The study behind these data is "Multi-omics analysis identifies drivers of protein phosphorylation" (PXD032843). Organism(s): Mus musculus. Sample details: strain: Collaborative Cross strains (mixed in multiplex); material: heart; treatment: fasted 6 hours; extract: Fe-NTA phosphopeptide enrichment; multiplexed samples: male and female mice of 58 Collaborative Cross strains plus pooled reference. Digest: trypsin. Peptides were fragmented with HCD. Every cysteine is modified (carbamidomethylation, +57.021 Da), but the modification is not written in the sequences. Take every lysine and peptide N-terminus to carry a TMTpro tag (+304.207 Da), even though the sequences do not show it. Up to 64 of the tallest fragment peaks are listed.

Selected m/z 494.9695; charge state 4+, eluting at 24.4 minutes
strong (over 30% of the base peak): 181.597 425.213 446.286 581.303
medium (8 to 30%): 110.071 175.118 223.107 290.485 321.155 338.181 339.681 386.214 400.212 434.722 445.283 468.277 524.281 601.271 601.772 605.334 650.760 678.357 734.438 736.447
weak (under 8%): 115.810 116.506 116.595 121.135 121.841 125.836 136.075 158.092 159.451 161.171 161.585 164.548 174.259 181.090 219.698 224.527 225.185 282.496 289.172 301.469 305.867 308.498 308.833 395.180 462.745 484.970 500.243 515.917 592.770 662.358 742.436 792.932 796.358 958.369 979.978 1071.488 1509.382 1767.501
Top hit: YHGHS(ph)MSDPGVSYR [near certain, 98%]
Chemical formula: C76[13C]7H123N22[15N]2O28PS | Monoisotopic mass: 1975.8573 Da | Precursor error: -4.2 ppm | Share of listed intensity explained: 36% | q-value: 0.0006 | Source protein: Pyruvate dehydrogenase E1 component subunit alpha, somatic form, mitochondrial (Pdha1, P35486) | Neutral mass: 1975.849 Da | Order not fixed by the main ion series: S5-D8
Explained peaks:
110.071,imm H
136.075,imm Y
158.092,y1-NH3
175.118,y1
321.155,y2-NH3
338.181,y2
339.681,y6 2+
400.212,b4 2+
425.213,y3
434.722,b5-H3PO4 2+
468.277,b1
500.243,b6-H3PO4 2+
524.281,y4
581.303,y5
601.271,b8-H3PO4 2+
605.334,b2
662.358,b3
678.357,y6